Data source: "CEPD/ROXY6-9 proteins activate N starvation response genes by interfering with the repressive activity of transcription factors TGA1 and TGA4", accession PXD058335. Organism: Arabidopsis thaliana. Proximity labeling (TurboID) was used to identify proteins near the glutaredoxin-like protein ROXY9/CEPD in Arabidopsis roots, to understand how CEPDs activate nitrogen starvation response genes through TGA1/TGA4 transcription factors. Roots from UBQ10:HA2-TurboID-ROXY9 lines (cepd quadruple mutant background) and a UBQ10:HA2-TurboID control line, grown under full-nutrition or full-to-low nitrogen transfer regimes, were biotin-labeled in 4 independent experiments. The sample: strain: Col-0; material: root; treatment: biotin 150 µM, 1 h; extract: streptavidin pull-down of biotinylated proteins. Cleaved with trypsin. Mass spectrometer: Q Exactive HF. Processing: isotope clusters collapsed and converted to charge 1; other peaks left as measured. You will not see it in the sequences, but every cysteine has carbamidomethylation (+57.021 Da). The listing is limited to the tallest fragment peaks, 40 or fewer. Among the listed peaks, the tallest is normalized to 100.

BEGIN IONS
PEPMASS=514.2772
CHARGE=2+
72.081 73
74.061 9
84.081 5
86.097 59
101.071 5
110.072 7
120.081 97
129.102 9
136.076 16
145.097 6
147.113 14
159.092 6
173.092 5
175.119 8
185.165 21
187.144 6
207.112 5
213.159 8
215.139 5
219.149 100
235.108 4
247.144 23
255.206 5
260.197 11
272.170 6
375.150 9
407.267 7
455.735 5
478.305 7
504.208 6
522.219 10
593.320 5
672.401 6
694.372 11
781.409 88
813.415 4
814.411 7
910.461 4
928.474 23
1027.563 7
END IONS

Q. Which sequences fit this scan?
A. VFSTDAFLK
Chance of being right: 99%
Also possible: none

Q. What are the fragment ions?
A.
72.081  immonium V
74.061  immonium T
84.081  immonium K-NH3
86.097  immonium L/I
120.081  immonium F
129.102  y1-H2O
147.113  y1
207.112  internal FS-CO
219.149  a2
235.108  internal FS
247.144  b2
260.197  y2
375.150  internal STDA
407.267  y3
455.735  y8-H2O²⁺
478.305  y4
593.320  y5
694.372  y6
781.409  y7
910.461  y8-H2O
928.474  y8

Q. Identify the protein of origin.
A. DENN domain and WD repeat-containing protein SCD1 (SCD1, Q8RXA7), residues 392 to 400; number of other genes with the same peptide: 1.

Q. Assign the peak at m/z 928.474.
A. The signal at m/z 928.474 is annotated y8: the last 8 residues (FSTDAFLK), charge 1+.